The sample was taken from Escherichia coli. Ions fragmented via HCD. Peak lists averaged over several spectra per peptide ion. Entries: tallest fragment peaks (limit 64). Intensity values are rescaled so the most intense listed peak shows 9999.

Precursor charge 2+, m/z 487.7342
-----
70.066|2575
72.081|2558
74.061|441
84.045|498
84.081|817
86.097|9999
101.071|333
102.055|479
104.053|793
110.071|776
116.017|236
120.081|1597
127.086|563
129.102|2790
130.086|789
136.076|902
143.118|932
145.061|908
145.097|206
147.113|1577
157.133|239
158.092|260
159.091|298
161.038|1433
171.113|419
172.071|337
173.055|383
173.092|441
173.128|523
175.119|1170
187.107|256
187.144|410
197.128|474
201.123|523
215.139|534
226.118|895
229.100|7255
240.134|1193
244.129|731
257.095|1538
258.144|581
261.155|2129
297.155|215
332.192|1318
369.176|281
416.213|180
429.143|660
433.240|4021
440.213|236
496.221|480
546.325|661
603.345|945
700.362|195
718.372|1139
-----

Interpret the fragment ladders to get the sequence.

The neutral mass of the precursor (m/z 487.7342, 2+) is 973.454 Da.

The y ladder begins at 19.018 (water plus a proton) and is read from the C-terminus:
y1 147.113: +128.095 = K
y2 261.155: +114.042 = N
y3 332.192: +71.037 = A
y4 433.240: +101.048 = T
y5 546.325: +113.085 = L/I
y6 603.345: +57.020 = G
y7 718.372: +115.027 = a gap consistent with D
The last y ion falls 256.09 short of MH+, which corresponds to a gap, left open

From the N-terminus, the b series, with one proton (1.007) as its origin:
b(n) 257.095: +256.088 = a gap, left open
b(n) 429.143: +172.048 = a gap that may be D + G (this step gives no order)

Sequence with mass gaps: [256.088 Da][115.027 Da]GLTANK. Any L could be I.

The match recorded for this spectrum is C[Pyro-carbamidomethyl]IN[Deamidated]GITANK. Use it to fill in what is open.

C[Pyro-carbamidomethyl]I accounts for the 256.088 gap (calc. 256.088).
N[Deamidated] accounts for the 115.027 gap (calc. 115.027).
The whole peptide comes to 973.454 Da, against 973.454 measured.

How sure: 0.99
Fragment ions:
| m/z | ion |
|---|---|
| 86.097 | imm L/I |
| 229.100 | a2 |
| 433.240 | y4 |
| 129.102 | y1-H2O |
| 261.155 | y2 |
| 147.113 | y1 |
| 257.095 | b2 |
| 332.192 | y3 |
| 718.372 | y7 |
| 603.345 | y6 |
| 143.118 | internal-GI-CO |
| 145.061 | internal-N[Deamidated]G-CO |
| 84.081 | imm K-NH3 |
| 130.086 | y1-NH3 |
| 244.129 | y2-NH3 |
| 546.325 | y5 |
| 429.143 | b4 |
| 215.139 | internal-IT |
| 197.128 | internal-IT-H2O |
| 74.061 | imm T |
| 173.092 | internal-TA |
| 171.113 | internal-GI |
| 187.144 | internal-IT-CO |
| 173.055 | internal-N[Deamidated]G |
| 116.017 | a1 |
| 145.097 | internal-TA-CO |
| 700.362 | y7-H2O |
| 416.213 | y4-NH3 |